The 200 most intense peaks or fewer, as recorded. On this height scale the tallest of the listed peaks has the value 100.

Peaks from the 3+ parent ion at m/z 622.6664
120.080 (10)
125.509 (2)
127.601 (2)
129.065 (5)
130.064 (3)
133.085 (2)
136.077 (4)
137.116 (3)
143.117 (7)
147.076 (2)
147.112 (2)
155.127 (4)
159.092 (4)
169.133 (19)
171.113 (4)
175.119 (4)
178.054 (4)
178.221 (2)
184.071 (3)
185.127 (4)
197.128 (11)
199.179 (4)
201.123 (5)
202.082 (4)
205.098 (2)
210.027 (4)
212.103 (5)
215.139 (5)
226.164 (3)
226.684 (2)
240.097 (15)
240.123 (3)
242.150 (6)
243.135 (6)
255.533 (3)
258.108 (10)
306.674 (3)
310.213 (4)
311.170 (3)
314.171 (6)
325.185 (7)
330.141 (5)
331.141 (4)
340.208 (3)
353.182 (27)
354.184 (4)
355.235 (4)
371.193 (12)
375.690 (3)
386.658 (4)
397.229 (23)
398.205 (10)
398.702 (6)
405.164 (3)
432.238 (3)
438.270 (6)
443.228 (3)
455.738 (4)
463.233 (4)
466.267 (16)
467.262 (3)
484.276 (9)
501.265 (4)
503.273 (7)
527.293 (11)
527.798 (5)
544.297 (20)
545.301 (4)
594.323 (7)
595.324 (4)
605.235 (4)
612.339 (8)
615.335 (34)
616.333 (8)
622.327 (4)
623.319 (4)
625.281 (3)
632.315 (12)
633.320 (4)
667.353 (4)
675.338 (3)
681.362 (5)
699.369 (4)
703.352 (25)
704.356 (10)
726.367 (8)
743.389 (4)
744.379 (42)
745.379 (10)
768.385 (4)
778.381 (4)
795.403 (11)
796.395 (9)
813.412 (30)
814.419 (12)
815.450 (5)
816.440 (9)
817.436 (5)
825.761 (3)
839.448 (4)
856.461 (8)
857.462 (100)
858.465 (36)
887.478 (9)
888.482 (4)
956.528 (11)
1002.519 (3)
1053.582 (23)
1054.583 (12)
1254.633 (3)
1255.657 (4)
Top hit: EQLLQSNPVLEAFGNAK[Label:13C(6)15N(2)]
Assignment confidence: 99%
Mods: a heavy SILAC label on K17
Theoretical neutral mass: 1864.9774 Da
Error: -0.0 ppm
Matched intensity: 70%
Bond coverage: 15 of 16
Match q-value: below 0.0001
Measured neutral mass: 1864.977 Da
Residues whose order the peaks leave open: E1-Q2
Fragment annotation: 857.462 = y8, 744.379 = y7, 858.465 = y8 M+1, 615.335 = y6, 813.412 = b7, 353.182 = b3-18, 1053.582 = y10, 397.229 = y4, 544.297 = y5, 169.133 = int. PV-28, 466.267 = b4-18, 240.097 = b2-18, 814.419 = b7 M+1, 371.193 = b3, 1054.583 = y10 M+1, 527.293 = y10(2+), 795.403 = b7-18, 197.128 = int. PV, 956.528 = y9, 398.205 = int. SNPV, 120.080 = F immonium, 745.379 = y7 M+1, 258.108 = b2, 484.276 = b4, 616.333 = y6 M+1, 726.367 = y7-18, 612.339 = b5, 594.323 = b5-18, 243.135 = int. LE, 242.150 = int. QL, 314.171 = int. LEA, 212.103 = int. NP, 527.798 = y10(2+) M+1, 330.141 = int. QSN, 681.362 = b6-18, 215.139 = int. LE-28, 354.184 = b3-18 M+1, 355.235 = int. QLL, 699.369 = b6, 202.082 = int. SN, 595.324 = b5-18 M+1, 545.301 = y5 M+1, 155.127 = y1, 310.213 = int. PVL, 839.448 = y8-18, 340.208 = y3, 226.164 = y2, 137.116 = y1-18, 443.228 = int. LQSN, 184.071 = int. SN-18, 311.170 = int. NPV, 205.098 = int. FG

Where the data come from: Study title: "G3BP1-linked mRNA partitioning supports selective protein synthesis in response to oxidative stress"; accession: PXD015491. Sampled organism(s): Homo sapiens. Sample conditions: strain: PC-3; material: cells; extract: streptavidin pull-down of APEX-biotinylated proteins; silac mix: light empty-vector APEX control and heavy APEX-G3BP1. Digestion of the proteins employed trypsin. Instrument used: Orbitrap Fusion Lumos. Fragmentation used: HCD.